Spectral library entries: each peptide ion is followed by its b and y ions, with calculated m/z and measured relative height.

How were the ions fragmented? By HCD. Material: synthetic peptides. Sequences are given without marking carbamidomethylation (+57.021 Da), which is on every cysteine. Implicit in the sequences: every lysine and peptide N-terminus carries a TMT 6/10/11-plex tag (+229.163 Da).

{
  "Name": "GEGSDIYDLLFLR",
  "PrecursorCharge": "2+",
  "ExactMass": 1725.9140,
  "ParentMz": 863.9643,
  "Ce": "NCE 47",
  "mz": [1179.573,1066.489,1052.614,951.462,939.530,788.399,776.466,675.315,661.440,560.288,548.355,473.256,435.271,416.234,288.203,287.192,175.119],
  "intensity": [0.04,0.37,0.06,0.05,0.02,0.26,0.02,1.00,0.40,0.08,0.06,0.07,0.07,0.18,0.10,0.15,0.62],
  "annotation": ["b9","b8","y8","b7","y7","b6","y6","b5","y5","b4","y4","b3","y3","b2","y2","b1","y1"]
}

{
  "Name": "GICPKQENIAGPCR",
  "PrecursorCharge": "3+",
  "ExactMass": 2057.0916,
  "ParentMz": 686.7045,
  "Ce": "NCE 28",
  "mz": [813.956,785.445,749.926,693.384,636.363,571.841,507.812,400.276,175.119],
  "intensity": [0.33,0.67,1.00,0.67,0.67,0.33,0.33,0.33,0.67],
  "annotation": ["b11++","b10++","b9++","b8++","b7++","b6++","b5++","b2","y1"]
}

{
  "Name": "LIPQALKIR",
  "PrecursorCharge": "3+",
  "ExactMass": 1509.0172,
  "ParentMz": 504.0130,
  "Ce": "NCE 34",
  "mz": [1054.693,829.582,758.545,752.487,681.450,668.460,645.461,611.918,584.392,527.850,479.324,456.338,415.295,379.776,343.254,323.234,288.203,175.119],
  "intensity": [0.10,0.02,0.02,0.10,0.08,0.28,0.03,0.45,0.30,1.00,0.02,0.60,0.04,0.03,0.25,0.02,0.03,0.40],
  "annotation": ["y7","y5","y4","b5","b4","b8++","y3","b7++","y8++","y7++","y6++","b2","y5++","y4++","b1","y3++","y2","y1"]
}

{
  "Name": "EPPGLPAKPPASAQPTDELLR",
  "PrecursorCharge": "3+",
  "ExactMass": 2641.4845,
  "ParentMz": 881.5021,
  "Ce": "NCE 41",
  "mz": [1394.727,1297.675,1248.772,1200.622,1142.647,1129.585,1094.120,1042.553,971.516,960.541,900.525,876.496,843.457,836.495,820.477,746.404,723.424,697.867,649.341,645.357,624.889,610.340,530.330,456.266,401.287,359.213,288.203,175.119],
  "intensity": [0.38,0.13,0.02,0.06,0.02,0.07,0.02,0.06,0.04,0.11,0.03,0.03,0.23,0.02,0.02,0.02,0.19,0.09,0.02,0.05,0.24,0.20,0.61,0.21,0.17,1.00,0.03,0.34],
  "annotation": ["y13","y12","b8","y11","y20++","y10","y19++","y9","y8","y16++","b14++","y14++","y7","b13++","b6","y6","b5","y13++","y12++","y5","b8++","b4","y4","b2","y3","b1","y2","y1"]
}

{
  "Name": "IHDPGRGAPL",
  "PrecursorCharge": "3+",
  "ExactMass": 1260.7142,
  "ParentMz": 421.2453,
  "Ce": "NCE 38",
  "mz": [782.416,667.389,595.340,570.336,517.291,513.314,481.772,480.313,453.261,343.254,334.198,298.174,240.660,229.155],
  "intensity": [0.01,0.58,0.55,0.11,0.14,0.02,0.11,0.21,0.03,1.00,0.06,0.32,0.64,0.35],
  "annotation": ["y8","y7","b3","y6","b8++","y5","b7++","b2","b6++","b1","y7++","b3++","b2++","y2"]
}

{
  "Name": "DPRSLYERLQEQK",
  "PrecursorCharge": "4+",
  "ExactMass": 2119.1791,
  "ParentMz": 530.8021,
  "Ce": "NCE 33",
  "mz": [761.925,661.867,633.377,592.670,515.814,504.334,376.276,345.197],
  "intensity": [0.03,0.01,0.01,1.00,0.01,0.02,0.03,0.82],
  "annotation": ["y10++","y8++","y3","y12+++","y6++","y2","y1","b1"]
}

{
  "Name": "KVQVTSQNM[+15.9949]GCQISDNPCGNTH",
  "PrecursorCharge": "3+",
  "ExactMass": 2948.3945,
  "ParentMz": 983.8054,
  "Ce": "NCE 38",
  "mz": [1459.569,1343.805,1229.762,1114.458,1076.051,1014.671,1001.374,975.021,918.479,914.342,913.624,854.450,814.555,799.315,774.434,745.924,686.497,685.272,672.406,615.385,588.219,587.428,551.355,507.839,457.315,428.189,407.781,371.167,343.752,343.140,294.218,257.124,156.077,129.066],
  "intensity": [0.03,0.13,0.14,0.07,0.02,0.22,0.26,0.03,0.11,0.08,0.31,0.13,0.40,0.24,0.09,0.14,0.24,1.00,0.85,0.52,0.19,0.40,0.31,0.44,0.39,0.44,0.61,0.15,0.12,0.01,0.07,0.36,0.93,0.02],
  "annotation": ["y13","b8","b7","y10","b15++","b5","y9","b13++","b12++","y8","b4","b11++","b3","y7","b10++","b9++","b2","y6","b8++","b7++","y5","b1","b6++","b5++","b4++","y4","b3++","y3","b2++","y6++","b1++","y2","y1","y2++"]
}

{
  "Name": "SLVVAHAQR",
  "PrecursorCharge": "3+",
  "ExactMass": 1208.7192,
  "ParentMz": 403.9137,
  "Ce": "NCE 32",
  "mz": [780.448,699.460,681.379,628.423,582.311,529.355,511.274,454.282,430.286,418.763,390.727,374.215,341.193,317.202,303.178,291.659,256.140,175.119],
  "intensity": [0.02,0.29,0.16,0.45,0.54,1.00,0.46,0.02,0.68,0.03,0.01,0.58,0.03,0.11,0.10,0.14,0.52,0.39],
  "annotation": ["y7","b5","y6","b4","y5","b3","y4","b7++","b2","b6++","y7++","y3","y6++","b1","y2","y5++","y4++","y1"]
}

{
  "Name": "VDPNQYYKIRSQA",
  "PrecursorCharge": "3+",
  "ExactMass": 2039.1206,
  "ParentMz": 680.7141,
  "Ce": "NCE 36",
  "mz": [1257.715,1094.652,946.483,931.589,856.452,798.938,790.448,783.420,750.412,733.906,693.391,655.361,629.361,574.331,541.318,466.298,461.247,444.266,329.239,305.146],
  "intensity": [0.02,0.04,0.03,0.04,0.09,0.90,0.11,0.09,0.03,0.09,0.03,0.10,0.03,0.04,0.04,0.02,0.05,1.00,0.13,0.02],
  "annotation": ["y8","y7","b6","y6","y12++","y11++","b9++","b5","y10++","b8++","y9++","b4","y8++","y5","b3","y6++","y4","b2","b1","y3"]
}